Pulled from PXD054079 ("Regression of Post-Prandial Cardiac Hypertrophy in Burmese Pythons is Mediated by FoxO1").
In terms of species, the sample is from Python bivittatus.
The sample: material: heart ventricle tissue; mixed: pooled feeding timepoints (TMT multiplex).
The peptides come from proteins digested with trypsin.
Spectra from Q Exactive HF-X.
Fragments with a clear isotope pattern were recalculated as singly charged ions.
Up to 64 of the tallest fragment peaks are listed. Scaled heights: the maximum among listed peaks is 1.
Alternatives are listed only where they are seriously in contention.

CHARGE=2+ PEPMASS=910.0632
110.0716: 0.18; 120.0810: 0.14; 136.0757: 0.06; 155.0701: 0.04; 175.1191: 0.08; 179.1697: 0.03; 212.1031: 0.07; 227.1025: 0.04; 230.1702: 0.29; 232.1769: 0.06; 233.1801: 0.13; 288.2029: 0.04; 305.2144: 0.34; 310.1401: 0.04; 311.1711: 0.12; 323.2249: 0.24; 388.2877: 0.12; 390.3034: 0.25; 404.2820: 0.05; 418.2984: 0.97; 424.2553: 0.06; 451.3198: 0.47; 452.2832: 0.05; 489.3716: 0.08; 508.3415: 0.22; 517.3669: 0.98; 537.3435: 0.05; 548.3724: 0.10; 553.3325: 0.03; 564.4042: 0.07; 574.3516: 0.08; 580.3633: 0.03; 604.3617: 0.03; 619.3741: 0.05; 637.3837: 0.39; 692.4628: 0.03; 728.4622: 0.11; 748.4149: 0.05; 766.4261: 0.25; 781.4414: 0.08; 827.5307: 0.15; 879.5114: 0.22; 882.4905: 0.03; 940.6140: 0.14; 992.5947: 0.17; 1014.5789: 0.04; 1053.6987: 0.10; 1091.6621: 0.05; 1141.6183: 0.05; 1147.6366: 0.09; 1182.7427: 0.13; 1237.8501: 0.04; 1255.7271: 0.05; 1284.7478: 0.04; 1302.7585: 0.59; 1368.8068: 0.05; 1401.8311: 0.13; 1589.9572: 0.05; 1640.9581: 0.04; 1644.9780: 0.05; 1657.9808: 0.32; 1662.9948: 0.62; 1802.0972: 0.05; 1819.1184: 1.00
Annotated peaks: 451.3198: y1 +K(+304.21), 508.3415: y2 +G, 637.3837: y3 +Q(+0.98), 766.4261: y4 +E, 879.5114: y5 +L, 992.5947: y6 +L, 1091.6621: y7 +V, 1302.7585: y9 +PN, 1401.8311: y10 +V, 418.2984: b1 +(+304.21)-I, 517.3669: b2 +V, 728.4622: b4 +PN, 827.5307: b5 +V, 940.6140: b6 +L, 1053.6987: b7 +L, 1182.7427: b8 +E, 1368.8068: b10 +Q(+0.98)G, 619.3741: y3-18, 748.4149: y4-18, 1284.7478: y9-18, 390.3034: a1, 489.3716: a2, 1819.1184: precursor, 212.1031: internal-PN, 311.1711: internal-VPN, 424.2553: internal-PNVL, 537.3435: internal-PNVLL, 305.2144: cleaved tag
Proposed peptide: (+304.21)-IVPNVLLEQ(+0.98)GK(+304.21) [0.99]
PTMs: a TMTpro tag on the N-terminus, deamidation on Q9 and a TMTpro tag on K11; Formula: C71[13C]14H145N15[15N]4O23; Calculated monoisotopic mass: 1818.1112 Da; Error: +0.4 ppm; Bond coverage: 9 of 10; Source protein: Citrate synthase (CS, A0A9F2Q3X3); Location: 386-396; Taxon: Python bivittatus